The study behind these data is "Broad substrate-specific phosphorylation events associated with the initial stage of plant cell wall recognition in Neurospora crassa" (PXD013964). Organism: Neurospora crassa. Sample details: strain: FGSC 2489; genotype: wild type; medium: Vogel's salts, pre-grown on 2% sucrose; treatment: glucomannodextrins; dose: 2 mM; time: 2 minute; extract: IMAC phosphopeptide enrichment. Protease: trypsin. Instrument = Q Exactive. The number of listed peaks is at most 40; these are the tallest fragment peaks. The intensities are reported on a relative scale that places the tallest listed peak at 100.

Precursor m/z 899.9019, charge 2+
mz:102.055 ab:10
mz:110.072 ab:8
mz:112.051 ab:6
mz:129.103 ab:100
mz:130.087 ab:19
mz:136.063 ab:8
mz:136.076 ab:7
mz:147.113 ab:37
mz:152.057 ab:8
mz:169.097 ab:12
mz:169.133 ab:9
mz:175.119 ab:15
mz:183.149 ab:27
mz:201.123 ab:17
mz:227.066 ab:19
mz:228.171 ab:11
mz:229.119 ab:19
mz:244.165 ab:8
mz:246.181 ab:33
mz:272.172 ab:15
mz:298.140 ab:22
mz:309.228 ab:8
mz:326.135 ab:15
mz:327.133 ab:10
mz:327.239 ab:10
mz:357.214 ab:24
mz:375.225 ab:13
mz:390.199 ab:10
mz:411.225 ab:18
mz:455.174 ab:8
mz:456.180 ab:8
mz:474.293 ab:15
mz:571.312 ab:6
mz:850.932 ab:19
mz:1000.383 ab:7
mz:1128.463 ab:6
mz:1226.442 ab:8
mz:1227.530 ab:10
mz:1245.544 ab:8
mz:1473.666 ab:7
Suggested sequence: KVVEDS(+79.97)EDDEVVEVK (99%)
PTMs: phosphorylation on S6
Precursor mass error: -1.6 ppm
Bonds covered: 8 of 14
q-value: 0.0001
From protein: Replication factor C subunit 1 (NCU06767, Q7SCC0)
Measured neutral mass: 1797.789 Da
Assignments: y1 = 147.113 | y2 = 246.181 | y3 = 375.225 | y4 = 474.293 | b2 = 228.171 | b3 = 327.239 | b5 = 571.312 | b10 = 1226.442 | y1-H2O = 129.103 | y1-NH3 = 130.087 | y3-H2O = 357.214 | y11-H3PO4 = 1245.544 | y13-H3PO4 = 1473.666 | b3-H2O = 309.228 | b10-H3PO4 = 1128.463 | b11-H3PO4 = 1227.530 | imm(E) = 102.055